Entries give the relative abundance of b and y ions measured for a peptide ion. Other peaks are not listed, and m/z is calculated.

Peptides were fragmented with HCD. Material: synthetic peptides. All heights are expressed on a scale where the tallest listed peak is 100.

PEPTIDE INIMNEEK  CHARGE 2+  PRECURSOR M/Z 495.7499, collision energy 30
763.365/100 = y6
228.134/95 = b2
877.408/95 = y7
650.281/87 = y5
519.241/53 = y4
276.155/19 = y2
405.198/10 = y3
147.113/9 = y1
341.218/8 = b3
382.186/1 = y6^2

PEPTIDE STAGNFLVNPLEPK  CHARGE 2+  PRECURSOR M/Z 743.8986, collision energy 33
244.166/100 = y2
796.456/62 = y7
583.345/61 = y5
909.540/55 = y8
697.388/47 = y6
1056.609/31 = y9
1227.673/20 = y11
189.087/16 = b2
373.208/12 = y3
578.257/11 = b6
1170.652/11 = y10
1298.710/11 = y12
147.113/8 = y1
317.146/6 = b4
431.188/5 = b5
260.124/3 = b3
691.341/3 = b7
790.409/3 = b8
904.452/2 = b9

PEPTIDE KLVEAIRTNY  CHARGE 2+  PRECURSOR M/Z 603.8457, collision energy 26
965.505/100 = y8
1078.589/59 = y9
866.437/54 = y7
242.186/43 = b2
341.255/36 = b3
737.394/32 = y6
513.309/23 = b9^2
553.273/18 = y4
666.357/18 = y5
470.297/12 = b4
541.334/9 = b5
182.081/7 = y1
654.419/5 = b6
296.124/4 = y2
397.172/4 = y3
456.287/4 = b8^2
483.256/4 = y8^2
810.520/4 = b7

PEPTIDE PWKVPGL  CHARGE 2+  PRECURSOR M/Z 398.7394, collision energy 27
286.176/100 = y3
699.419/38 = y6
511.303/35 = b4
132.102/22 = y1
513.340/22 = y5
385.245/20 = y4
284.139/16 = b2
412.234/14 = b3
304.681/12 = b5^2
189.123/8 = y2
333.192/8 = b6^2

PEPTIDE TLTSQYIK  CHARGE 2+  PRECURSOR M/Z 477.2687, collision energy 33
739.398/100 = y6
215.139/30 = b2
638.351/25 = y5
147.113/21 = y1
423.260/20 = y3
260.197/13 = y2
551.319/7 = y4
852.483/5 = y7
316.187/2 = b3

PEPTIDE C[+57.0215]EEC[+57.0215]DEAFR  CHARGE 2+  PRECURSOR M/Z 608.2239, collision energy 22
926.367/100 = y7
290.081/64 = b2
797.325/47 = y6
419.123/30 = b3
637.294/23 = y5
393.224/19 = y3
522.267/17 = y4
322.187/15 = y2
175.119/14 = y1
1055.410/9 = y8
694.181/8 = b5
579.154/7 = b4
463.687/5 = y7^2
1041.329/5 = b8
894.260/4 = b7
399.166/3 = y6^2
823.223/3 = b6
528.209/1 = y8^2

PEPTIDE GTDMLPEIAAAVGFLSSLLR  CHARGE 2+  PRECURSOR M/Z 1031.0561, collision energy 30
1543.884/100 = y15
892.525/57 = y8
1204.705/50 = y12
274.103/37 = b3
1133.668/36 = y11
1062.631/32 = y10
991.594/31 = y9
518.228/19 = b5
405.144/18 = b4
1317.789/14 = y13
575.351/11 = y5
835.504/10 = y7
688.435/8 = y6
772.446/8 = y15^2
175.119/6 = y1
488.319/6 = y4
1446.832/6 = y14
744.323/5 = b7
857.407/4 = b8
1656.968/4 = y16
288.203/3 = y2
401.287/2 = y3
928.444/2 = b9
1070.519/2 = b11

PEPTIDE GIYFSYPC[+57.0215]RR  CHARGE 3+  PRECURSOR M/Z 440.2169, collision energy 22
574.769/100 = y8^2
493.237/25 = y7^2
419.703/11 = y6^2
171.113/6 = b2
334.176/1 = b3

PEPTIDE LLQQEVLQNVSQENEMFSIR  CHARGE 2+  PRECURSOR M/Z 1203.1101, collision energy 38
1240.563/100 = y10
175.119/49 = y1
653.344/45 = y5
375.235/41 = y3
896.429/41 = y7
1453.674/41 = y12
355.234/36 = b3
1025.472/33 = y8
522.303/31 = y4
1339.631/30 = y11
227.175/25 = b2
612.335/24 = b5
1581.733/21 = y13
1153.531/20 = y9
711.404/16 = b6
1694.817/16 = y14
288.203/14 = y2
483.293/14 = b4
782.387/14 = y6
1793.885/3 = y15

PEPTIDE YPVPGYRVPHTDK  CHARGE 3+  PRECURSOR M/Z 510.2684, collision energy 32
585.307/100 = y10^2
634.841/17 = y11^2
261.123/12 = b2
683.367/12 = y12^2
1169.606/9 = y10
147.113/7 = y1
363.187/6 = y3
597.299/5 = y5
262.140/4 = y2
536.780/4 = y9^2
360.192/2 = b3
500.246/2 = y4
1072.553/2 = y9